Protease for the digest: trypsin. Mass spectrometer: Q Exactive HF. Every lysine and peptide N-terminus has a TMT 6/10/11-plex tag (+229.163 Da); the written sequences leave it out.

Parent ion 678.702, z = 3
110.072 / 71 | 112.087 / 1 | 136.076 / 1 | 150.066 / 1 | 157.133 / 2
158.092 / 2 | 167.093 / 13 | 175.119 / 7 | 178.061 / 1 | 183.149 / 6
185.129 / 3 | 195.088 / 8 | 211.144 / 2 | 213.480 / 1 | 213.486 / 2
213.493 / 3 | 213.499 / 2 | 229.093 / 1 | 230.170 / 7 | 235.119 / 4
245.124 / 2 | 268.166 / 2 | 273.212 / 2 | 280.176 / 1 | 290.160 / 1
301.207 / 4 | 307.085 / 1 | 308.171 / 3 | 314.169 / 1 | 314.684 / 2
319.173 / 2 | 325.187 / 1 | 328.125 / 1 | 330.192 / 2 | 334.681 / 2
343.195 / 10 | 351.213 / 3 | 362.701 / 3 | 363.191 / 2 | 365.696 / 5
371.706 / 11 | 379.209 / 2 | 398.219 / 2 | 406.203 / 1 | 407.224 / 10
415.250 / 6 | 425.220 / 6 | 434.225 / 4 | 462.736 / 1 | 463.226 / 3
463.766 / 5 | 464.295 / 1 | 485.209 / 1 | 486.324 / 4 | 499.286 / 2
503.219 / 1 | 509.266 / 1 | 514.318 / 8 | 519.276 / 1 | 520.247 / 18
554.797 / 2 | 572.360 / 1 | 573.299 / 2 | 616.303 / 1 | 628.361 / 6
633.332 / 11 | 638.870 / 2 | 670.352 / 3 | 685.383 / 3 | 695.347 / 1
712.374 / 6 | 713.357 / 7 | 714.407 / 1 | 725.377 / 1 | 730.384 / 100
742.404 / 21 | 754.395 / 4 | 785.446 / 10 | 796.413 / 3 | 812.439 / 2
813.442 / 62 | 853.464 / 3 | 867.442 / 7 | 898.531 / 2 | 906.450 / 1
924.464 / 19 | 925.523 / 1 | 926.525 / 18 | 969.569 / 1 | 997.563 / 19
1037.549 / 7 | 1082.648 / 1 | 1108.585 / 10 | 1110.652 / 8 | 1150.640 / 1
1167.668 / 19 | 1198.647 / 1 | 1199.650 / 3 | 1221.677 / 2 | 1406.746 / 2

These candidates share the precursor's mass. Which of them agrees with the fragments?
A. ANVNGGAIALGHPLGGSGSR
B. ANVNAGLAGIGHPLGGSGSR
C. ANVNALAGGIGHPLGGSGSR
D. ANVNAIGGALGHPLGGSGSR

ANVNGGAIALGHPLGGSGSR, candidate A. A count of matched b and y ions gives 29 for A, 22 for B, 22 for C and 25 for D.

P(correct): 0.99
Interpreted peaks: 175.119 is y1; 319.173 is y3; 406.203 is y4; 463.226 is y5; 520.247 is y6; 633.332 is y7; 730.384 is y8; 365.696 is y8++; 867.442 is y9; 434.225 is y9++; 924.464 is y10; 462.736 is y10++; 1037.549 is y11; 519.276 is y11++; 1108.585 is y12; 554.797 is y12++; 1221.677 is y13; 1406.746 is y16; 301.207 is b1; 415.250 is b2; 514.318 is b3; 628.361 is b4; 685.383 is b5; 742.404 is b6; 813.442 is b7; 926.525 is b8; 997.563 is b9; 1110.652 is b10; 1167.668 is b11; 158.092 is y1-NH3; 245.124 is y2-NH3; 503.219 is y6-NH3; 616.303 is y7-NH3; 712.374 is y8-H2O; 713.357 is y8-NH3; 425.220 is y9-H2O++; 906.450 is y10-H2O; 725.377 is b6-NH3; 796.413 is b7-NH3; 1150.640 is b11-NH3; 273.212 is a1; 486.324 is a3; 714.407 is a6; 785.446 is a7; 898.531 is a8; 969.569 is a9; 1082.648 is a10; 157.133 is int(AI-CO); 167.093 is int(GH-CO); 183.149 is int(PL-CO); 185.129 is int(AI); 195.088 is int(GH); 211.144 is int(PL); 229.093 is int(NGG); 235.119 is int(HP); 268.166 is int(PLG); 308.171 is int(LGH); 325.187 is int(PLGG); 379.209 is int(ALGH); 110.072 is imm(H); 112.087 is imm(R-NH3); 230.170 is tag ion